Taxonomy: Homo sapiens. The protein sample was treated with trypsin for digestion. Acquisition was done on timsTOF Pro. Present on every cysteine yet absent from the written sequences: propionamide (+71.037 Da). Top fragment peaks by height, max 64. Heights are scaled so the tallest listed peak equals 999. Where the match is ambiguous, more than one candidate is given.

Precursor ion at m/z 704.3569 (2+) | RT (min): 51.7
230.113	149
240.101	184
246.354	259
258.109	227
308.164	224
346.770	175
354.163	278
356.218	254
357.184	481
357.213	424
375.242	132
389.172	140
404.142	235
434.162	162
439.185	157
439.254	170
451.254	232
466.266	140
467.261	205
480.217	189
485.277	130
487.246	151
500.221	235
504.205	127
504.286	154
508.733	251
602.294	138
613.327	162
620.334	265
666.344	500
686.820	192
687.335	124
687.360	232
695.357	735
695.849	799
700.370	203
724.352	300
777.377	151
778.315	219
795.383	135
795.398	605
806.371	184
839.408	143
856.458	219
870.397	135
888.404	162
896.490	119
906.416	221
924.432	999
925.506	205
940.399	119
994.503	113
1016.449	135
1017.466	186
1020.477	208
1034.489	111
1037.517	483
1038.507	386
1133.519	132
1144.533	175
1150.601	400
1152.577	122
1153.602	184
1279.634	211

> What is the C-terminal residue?
K, lysine.

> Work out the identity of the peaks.
a2 (230.113) | b2-18 (240.101) | b2 (258.109) | b3-17 (354.163) | int. ELL (356.218) | y3-17 (357.213) | b4-18 (466.266) | y4-18 (485.277) | b5 (613.327) | y5 (666.344) | parent-18^2 (695.357) | parent-17^2 (695.849) | b6-18 (724.352) | y6-18 (777.377) | y6 (795.383) | b7-17 (888.404) | y7-18 (906.416) | y7 (924.432) | b8-18 (1016.449) | y8-17 (1020.477) | y8 (1037.517) | b9-18 (1144.533) | y9 (1150.601) | y10 (1279.634)

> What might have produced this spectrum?
1. QELLEEYEQVK, 99%

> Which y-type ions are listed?
y5, y6, y7, y8, y9 and y10.

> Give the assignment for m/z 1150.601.
m/z 1150.601 is labelled y9, which refers to the last 9 residues (LLEEYEQVK), charge 1+.